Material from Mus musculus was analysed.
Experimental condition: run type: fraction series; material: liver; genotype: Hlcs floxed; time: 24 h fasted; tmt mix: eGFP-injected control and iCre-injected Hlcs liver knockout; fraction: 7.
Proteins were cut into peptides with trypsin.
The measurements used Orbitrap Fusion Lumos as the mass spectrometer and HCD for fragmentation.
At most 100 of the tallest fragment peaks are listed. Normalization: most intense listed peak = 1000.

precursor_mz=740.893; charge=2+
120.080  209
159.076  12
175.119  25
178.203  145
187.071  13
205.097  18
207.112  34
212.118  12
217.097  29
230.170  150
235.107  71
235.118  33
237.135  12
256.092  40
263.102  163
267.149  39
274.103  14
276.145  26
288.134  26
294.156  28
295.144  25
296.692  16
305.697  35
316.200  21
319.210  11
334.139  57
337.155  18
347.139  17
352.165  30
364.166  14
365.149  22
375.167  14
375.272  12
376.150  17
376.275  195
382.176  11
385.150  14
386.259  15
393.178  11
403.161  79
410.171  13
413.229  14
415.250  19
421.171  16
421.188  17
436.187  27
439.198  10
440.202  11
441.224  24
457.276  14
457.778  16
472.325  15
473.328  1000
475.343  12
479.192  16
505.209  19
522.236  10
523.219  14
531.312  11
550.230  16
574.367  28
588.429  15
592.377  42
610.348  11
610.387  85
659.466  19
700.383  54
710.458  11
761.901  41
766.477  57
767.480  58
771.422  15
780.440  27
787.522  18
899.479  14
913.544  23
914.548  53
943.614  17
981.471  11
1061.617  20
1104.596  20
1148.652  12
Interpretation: FDASFFGVHPK(tmt)
How sure: almost certain, 99%
Modifications: a TMT 6/10/11-plex tag on K11
Calculated mass: 1479.7713 Da
Matched intensity: 69%
Cleavages seen: 8 of 10
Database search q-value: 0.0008
Protein match: Fatty acid synthase (Fasn, P19096)
Location: 60-70
Taxon: Mus musculus
Neutral mass: 1479.771 Da
Order not fixed by the main ion series: F1-D2, G7-V8
Fragment annotation:
y2	473.33
imm(F)	120.08
y1	376.28
b2	263.10
intact tag	230.17
y3	610.39
b4-H2O	403.16
a2	235.11
b3	334.14
y5	766.48
y3-H2O	592.38
int. DAS-H2O	256.09
int. FF-CO	267.15
int. HP	235.12
int. FFG	352.17
int. GVH	294.16
int. FF	295.14
int. FGVH	441.22
y6	913.54
int. FG	205.10
b4	421.17
y6(2+) 13C	457.78
b5-H2O	550.23
int. DAS	274.10
int. SFF-H2O	364.17
y6(2+)	457.28
int. DA	187.07
int. AS	159.08
int. VH	237.14
int. SFF	382.18
a4	393.18
int. SFFG	439.20